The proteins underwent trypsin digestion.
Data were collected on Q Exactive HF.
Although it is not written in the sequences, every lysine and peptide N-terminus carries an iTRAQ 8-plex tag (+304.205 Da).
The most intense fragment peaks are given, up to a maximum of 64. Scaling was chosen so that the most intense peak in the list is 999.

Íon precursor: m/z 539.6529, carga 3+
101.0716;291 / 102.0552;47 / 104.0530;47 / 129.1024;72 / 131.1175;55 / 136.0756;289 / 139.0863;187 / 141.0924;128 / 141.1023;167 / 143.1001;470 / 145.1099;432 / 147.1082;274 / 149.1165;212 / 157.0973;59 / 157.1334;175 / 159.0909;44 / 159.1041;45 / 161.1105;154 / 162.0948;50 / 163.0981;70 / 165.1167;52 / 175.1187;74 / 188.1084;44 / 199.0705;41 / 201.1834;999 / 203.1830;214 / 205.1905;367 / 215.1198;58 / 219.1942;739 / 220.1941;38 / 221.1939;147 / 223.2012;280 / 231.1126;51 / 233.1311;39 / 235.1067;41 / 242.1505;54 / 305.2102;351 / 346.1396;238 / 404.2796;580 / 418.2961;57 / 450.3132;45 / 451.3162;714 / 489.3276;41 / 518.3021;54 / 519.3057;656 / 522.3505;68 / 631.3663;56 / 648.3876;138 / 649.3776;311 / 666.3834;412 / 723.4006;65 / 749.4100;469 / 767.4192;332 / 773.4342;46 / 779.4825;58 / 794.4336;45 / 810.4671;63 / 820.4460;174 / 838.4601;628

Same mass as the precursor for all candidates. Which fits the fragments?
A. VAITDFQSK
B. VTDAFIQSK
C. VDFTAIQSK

Answer: C

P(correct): 99%
Fragment ions:
451.32: y1
779.48: y4
404.28: b1
519.31: b2
767.42: b4
838.46: b5
648.39: y3-H2O
649.38: y3-NH3
749.41: b4-H2O
820.45: b5-H2O
810.47: a5
101.07: imm. Q
305.21: whole tag